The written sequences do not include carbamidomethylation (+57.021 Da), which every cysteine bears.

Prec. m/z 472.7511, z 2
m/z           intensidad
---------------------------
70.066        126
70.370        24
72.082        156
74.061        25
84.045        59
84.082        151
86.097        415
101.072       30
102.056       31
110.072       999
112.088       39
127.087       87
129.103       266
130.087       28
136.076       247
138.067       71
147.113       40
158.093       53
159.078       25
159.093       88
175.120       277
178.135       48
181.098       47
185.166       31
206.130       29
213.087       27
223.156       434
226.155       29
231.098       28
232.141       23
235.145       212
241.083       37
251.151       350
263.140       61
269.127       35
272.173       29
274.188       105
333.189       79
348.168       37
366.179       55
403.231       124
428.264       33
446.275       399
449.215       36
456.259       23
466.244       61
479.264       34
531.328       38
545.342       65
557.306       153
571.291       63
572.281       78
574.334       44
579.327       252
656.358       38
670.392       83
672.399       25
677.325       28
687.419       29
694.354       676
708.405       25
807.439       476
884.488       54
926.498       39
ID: HIDIYQR
ID confidence: 0.50
Other possibilities: HLDIYQR, 0.50
Annotation for the leading candidate: 84.045 = immonium Q-NH3 | 86.097 = immonium L/I | 101.072 = immonium Q | 110.072 = immonium H | 112.088 = immonium R-NH3 | 136.076 = immonium Y | 158.093 = y1-NH3 | 175.120 = y1 | 223.156 = a2 | 251.151 = b2 | 348.168 = b3-H2O | 366.179 = b3 | 449.215 = y3-NH3 | 466.244 = y3 | 479.264 = b4 | 579.327 = y4 | 677.325 = y5-NH3 | 694.354 = y5 | 807.439 = y6

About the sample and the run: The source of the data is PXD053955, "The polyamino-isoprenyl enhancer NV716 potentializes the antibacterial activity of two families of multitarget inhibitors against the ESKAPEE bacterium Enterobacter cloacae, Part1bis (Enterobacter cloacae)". Sample: Enterobacter cloacae. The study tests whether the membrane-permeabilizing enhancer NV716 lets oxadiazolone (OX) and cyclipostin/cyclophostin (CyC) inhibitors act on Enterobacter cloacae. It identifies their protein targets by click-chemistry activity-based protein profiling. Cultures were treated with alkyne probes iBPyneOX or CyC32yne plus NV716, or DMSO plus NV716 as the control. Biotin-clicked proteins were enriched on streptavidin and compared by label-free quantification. Sample details: strain: ATCC 23355; material: cell lysate; extract: streptavidin enrichment of click-labelled proteins. Peptides were produced with trypsin as the protease. Instrument for these spectra: Q Exactive Plus. These are deconvoluted peaks, so an ion of higher charge, the precursor included, can appear at its 1+ m/z.